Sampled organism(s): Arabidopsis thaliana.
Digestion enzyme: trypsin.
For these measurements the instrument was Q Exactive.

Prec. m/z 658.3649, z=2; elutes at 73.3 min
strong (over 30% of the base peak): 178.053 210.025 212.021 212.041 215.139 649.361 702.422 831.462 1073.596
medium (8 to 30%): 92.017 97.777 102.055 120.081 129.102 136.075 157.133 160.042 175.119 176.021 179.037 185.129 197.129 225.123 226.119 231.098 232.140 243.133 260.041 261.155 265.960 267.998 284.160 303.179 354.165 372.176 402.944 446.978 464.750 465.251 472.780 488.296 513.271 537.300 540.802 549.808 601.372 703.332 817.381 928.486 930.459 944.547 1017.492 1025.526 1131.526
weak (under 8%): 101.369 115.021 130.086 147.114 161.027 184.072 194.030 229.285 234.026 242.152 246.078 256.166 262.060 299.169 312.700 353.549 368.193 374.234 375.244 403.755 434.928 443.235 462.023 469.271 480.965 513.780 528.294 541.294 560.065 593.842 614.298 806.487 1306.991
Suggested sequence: ELELETLGKQR [99%]
Modified residues: none
Chemical formula: C56H98N16O20
Mass error: +0.7 ppm
Intensity explained: 34%
Neutral mass: 1314.715 Da
Residues whose order the peaks leave open: G8-K9
Peaks accounted for: {"102.055": "a1", "175.119": "y1", "215.139": "a2", "225.123": "b2-18", "243.133": "b2", "303.179": "y2", "354.165": "b3-18", "372.176": "b3", "472.780": "y8^2", "488.296": "y4", "528.294": "y9-18^2", "537.300": "y9^2", "593.842": "y10^2", "601.372": "y5", "614.298": "b5", "649.361": "precursor-18^2", "702.422": "y6", "831.462": "y7", "944.547": "y8", "1073.596": "y9"}